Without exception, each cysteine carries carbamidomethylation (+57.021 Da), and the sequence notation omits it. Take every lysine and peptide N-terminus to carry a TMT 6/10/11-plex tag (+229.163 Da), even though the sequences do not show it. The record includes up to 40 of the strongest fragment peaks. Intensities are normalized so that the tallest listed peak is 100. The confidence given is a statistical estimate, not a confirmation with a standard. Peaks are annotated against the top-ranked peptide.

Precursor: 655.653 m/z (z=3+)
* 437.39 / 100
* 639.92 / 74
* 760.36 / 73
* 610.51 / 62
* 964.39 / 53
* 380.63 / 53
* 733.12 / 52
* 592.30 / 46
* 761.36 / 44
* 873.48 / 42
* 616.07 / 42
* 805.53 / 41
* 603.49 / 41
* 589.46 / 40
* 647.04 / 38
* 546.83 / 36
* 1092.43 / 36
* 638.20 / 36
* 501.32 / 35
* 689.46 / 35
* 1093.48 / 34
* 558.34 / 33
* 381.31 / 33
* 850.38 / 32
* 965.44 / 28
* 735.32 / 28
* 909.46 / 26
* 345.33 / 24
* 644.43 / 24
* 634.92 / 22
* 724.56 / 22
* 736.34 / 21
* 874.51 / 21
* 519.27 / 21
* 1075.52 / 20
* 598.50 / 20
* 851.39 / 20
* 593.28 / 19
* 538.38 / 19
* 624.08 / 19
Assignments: 735.32 [y5+]; 850.38 [y6+]; 964.39 [y7+]; 1092.43 [y8+]; 546.83 [y8++]; 603.49 [y9++]; 592.30 [b3+]; 345.33 [b4++]; 760.36 [b5+]; 873.48 [b6+]; 558.34 [b8++]; 616.07 [b9++]; 689.46 [b10++]; 733.12 [b11++]; 805.53 [b12-H2O++]; 501.32 [y3+ or b7++]; 593.28 [b3+ M+1]; 761.36 [b5+ M+1]; 851.39 [y6+ M+1]; 874.51 [b6+ M+1]; 965.44 [y7+ M+1]
Proposed peptide: M(ox)TNPAIQNDFSYYR, probability 99%
Molecular formula: C84[13C]4H130N21[15N]O27S
Calculated mass: 1963.9301 Da
Organism: Homo sapiens
Neutral mass: 1963.937 Da
Order not shown by the fragments: M1-N3, Y12-R14

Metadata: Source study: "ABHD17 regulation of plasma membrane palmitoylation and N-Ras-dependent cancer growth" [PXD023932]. Origin (species): Homo sapiens. The sample: strain: OCI-AML3; material: cells. Enzyme used for proteolysis: trypsin. Fragmented by CID. Expect fragment mass errors of up to 0.5 m/z.